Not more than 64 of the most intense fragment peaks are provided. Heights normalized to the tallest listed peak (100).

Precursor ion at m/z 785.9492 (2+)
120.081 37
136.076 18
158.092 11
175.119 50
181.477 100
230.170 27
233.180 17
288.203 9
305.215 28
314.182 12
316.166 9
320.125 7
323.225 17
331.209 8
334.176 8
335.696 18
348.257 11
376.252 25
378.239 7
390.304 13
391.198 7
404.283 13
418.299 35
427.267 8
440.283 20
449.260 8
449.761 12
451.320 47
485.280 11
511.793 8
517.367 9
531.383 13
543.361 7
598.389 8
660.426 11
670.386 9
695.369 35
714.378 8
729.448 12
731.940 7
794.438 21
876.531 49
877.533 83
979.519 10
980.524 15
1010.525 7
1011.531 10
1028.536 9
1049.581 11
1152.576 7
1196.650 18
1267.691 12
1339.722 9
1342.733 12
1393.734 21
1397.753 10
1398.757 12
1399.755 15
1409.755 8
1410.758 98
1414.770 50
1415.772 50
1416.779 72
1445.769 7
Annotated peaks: 175.12 y(1) +R; 331.21 y(3) +GV; 543.36 y(5) +VI; 876.53 y(8) +VFS; 376.25 b(1) +[TMTpro]-A; 695.37 b(4) +FGD; 794.44 b(5) +V; 1028.54 b(7) +FS; 158.09 y(1)-NH3; 314.18 y(3)-NH3; 427.27 y(4)-NH3; 1010.53 b(7)-H2O; 348.26 a(1); 316.17 int. VFS-H2O; 320.13 int. FGD; 334.18 int. VFS; 120.08 immonium F; 305.22 whole tag
Interpretation: [TMTpro]-AFGDVFSVIGVR
Probability correct: 0.99
Elemental formula: C67[13C]7H116N16[15N]2O19
Mass error: -0.1 ppm
Backbone bonds with an ion: 6 of 11
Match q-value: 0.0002
Observed mass: 1569.884 Da

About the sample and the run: The study's record names Homo sapiens and Mus musculus. Experimental condition: run type: fraction series; material: hippocampus; tmt channels: wild type and Crbn knockout mice (4 each); fraction: 10. For digestion, trypsin was used. The mass spectrometer used was Orbitrap Eclipse, with HCD as the fragmentation method.